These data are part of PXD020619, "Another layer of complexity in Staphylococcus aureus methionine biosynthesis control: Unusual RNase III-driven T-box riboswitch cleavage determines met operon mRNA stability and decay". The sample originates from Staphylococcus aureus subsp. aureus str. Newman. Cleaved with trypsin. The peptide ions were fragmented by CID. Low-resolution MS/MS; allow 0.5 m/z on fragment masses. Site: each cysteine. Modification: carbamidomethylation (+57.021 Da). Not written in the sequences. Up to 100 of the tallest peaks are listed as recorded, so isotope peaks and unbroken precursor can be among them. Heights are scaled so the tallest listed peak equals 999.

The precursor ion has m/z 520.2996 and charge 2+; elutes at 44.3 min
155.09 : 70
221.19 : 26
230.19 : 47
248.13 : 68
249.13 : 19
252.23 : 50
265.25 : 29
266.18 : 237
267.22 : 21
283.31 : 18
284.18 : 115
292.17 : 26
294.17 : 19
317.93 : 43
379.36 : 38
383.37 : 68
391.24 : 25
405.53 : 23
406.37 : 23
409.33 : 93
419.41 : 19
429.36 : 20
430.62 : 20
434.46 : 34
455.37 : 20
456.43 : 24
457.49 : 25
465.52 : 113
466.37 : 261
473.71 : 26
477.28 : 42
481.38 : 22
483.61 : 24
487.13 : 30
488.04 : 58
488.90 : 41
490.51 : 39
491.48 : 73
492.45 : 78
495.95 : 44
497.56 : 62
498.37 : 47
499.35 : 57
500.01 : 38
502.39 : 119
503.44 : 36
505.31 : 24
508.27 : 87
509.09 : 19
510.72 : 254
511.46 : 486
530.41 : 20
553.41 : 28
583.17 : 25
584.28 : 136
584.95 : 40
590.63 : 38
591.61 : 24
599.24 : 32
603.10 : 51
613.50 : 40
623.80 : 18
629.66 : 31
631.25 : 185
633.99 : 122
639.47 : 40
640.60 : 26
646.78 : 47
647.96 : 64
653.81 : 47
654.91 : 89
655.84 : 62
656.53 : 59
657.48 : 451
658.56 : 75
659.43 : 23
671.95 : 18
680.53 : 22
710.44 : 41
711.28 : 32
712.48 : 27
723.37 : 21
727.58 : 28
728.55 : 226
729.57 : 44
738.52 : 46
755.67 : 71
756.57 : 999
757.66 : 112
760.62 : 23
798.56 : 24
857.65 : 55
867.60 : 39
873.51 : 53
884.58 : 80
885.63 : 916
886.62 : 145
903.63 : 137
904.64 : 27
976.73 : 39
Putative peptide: R(+10)LETFVEK(+8), near certain, 99%
Calculated mass: 1038.5829 Da
Mass error: +1.7 ppm
Backbone bonds with an ion: 6 of 7
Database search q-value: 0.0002
Source protein: ABC transporter, ATP-binding protein (NWMN_1954, A0A0H3K9N2)
Species: Staphylococcus aureus
Precursor neutral mass: 1038.585 Da
Residues whose order the peaks leave open: L2-E3
Peak labels:
m/z 756.57: b6
m/z 885.63: b7
m/z 511.46: parent-18^2+
m/z 657.48: b5
m/z 728.55: a6
m/z 631.25: y5
m/z 886.62: b7 M+1
m/z 284.18: y2
m/z 757.66: b6 M+1
m/z 409.33: b3
m/z 492.45: b4-18
m/z 658.56: b5 M+1
m/z 155.09: y1
m/z 383.37: y3
m/z 873.51: y7
m/z 252.23: a2
m/z 738.52: b6-18
m/z 613.50: y5-18
m/z 639.47: b5-18
m/z 867.60: b7-18
m/z 391.24: b3-18
m/z 530.41: y4